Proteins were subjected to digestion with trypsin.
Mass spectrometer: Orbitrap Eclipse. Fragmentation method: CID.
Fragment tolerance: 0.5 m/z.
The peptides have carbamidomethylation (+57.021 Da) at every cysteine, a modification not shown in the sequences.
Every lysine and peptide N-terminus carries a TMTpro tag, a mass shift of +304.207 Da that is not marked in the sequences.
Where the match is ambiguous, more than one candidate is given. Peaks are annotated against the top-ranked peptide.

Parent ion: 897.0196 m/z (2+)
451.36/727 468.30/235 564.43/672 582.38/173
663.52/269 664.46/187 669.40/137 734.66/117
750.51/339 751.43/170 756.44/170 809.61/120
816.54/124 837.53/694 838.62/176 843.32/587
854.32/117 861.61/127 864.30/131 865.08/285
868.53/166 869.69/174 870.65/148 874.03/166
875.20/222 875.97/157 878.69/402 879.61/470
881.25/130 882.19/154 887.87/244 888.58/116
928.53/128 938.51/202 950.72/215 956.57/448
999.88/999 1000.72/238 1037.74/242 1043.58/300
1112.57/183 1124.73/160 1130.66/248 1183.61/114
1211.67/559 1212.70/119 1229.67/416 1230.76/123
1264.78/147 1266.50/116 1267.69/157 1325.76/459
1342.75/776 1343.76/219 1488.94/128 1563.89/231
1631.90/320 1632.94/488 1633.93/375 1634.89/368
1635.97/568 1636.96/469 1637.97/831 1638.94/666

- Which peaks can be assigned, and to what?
  451.36 y1; 468.30 b1; 564.43 y2; 582.38 b2; 663.52 y3; 669.40 b3; 750.51 y4; 751.43 y4 M+1; 756.44 b4; 837.53 y5; 838.62 y5 M+1; 843.32 b5; 887.87 precursor-H2O++; 928.53 a6; 938.51 b6-H2O; 950.72 y6; 956.57 b6; 1037.74 y7; 1043.58 b7; 1112.57 b8-H2O; 1124.73 y8; 1130.66 b8; 1211.67 y9; 1212.70 y9 M+1; 1229.67 b9; 1230.76 b9 M+1; 1325.76 y10; 1342.75 b10; 1343.76 b10 M+1

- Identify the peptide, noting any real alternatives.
  YNSSSISSVLK (prob. 0.99)

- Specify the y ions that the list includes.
  y1, y2, y3, y4, y5, y6, y7, y8, y9 and y10.

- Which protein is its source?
  RNA-binding protein FXR2 (FXR2, P51116), residues 502 to 512.

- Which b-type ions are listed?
  b1, b2, b3, b4, b5, b6, b7, b8, b9 and b10.